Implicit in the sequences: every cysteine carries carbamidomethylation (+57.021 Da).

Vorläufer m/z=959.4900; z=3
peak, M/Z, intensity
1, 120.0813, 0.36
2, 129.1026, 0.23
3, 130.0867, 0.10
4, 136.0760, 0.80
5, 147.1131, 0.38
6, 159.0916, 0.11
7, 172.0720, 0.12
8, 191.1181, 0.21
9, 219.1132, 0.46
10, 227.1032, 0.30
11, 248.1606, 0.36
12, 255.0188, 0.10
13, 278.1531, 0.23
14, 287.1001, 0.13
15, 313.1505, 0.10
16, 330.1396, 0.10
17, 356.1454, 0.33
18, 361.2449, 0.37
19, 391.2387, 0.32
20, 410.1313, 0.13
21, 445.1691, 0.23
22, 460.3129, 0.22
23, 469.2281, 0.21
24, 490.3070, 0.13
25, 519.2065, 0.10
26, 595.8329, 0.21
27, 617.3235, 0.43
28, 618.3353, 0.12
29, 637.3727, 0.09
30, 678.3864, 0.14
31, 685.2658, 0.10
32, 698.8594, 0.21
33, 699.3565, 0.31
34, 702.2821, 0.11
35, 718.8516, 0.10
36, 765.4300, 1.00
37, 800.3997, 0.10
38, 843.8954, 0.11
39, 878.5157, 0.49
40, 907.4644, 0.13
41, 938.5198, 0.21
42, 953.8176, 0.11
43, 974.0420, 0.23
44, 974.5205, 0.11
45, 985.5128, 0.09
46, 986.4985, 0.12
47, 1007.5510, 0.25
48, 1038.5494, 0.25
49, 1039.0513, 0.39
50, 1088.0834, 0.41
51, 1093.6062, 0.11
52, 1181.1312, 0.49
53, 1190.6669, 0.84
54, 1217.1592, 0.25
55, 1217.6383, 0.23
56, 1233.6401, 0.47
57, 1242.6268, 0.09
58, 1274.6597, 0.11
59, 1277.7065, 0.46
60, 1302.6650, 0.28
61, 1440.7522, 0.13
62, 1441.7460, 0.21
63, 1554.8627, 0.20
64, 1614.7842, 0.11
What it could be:
1. ASNGDAWVEAHGKLYSPSQIGAFVLMK: confident, 99%
PTMs: none
Chemical formula: C130H198N34O38S
Theoretical neutral mass: 2875.4327 Da
Backbone bonds with an ion: 19 of 26
Protein match: Stress-70 protein, mitochondrial (HSPA9, P38646)
Protein positions: 147-173
Residues the ladder does not order: A1-N3, H11-L14, S18-Q19, G21-A22
What each peak is: y7 765.4300, y11 1190.6669, immonium Y 136.0760, y8 878.5157, y21++ 1181.1312, internal AF 219.1132, y12 1277.7065, y20++ 1088.0834, y19++ isotope 1039.0513, y1 147.1131, immonium F 120.0813, y3 391.2387, y24++ 1302.6650, y19++ 1038.5494, b5 445.1691, y18++ 974.0420, y2 278.1531, y1-H2O 129.1026, y13 isotope 1441.7460, internal AF-CO 191.1181, y17++ 938.5198, y11++ 595.8329, y13 1440.7522, y4 490.3070, internal NGD 287.1001, internal NG 172.0720, y10 1093.6062, immonium W 159.0916, precursor-NH3+++ 953.8176, b7 702.2821, b16++ 843.8954, y1-NH3 130.0867, b4 330.1396, internal PSQ 313.1505, b7-NH3 685.2658, b14++ 718.8516, y5 637.3727

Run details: The sample under study is from Homo sapiens. enzyme=trypsin. Fragmentation method: HCD.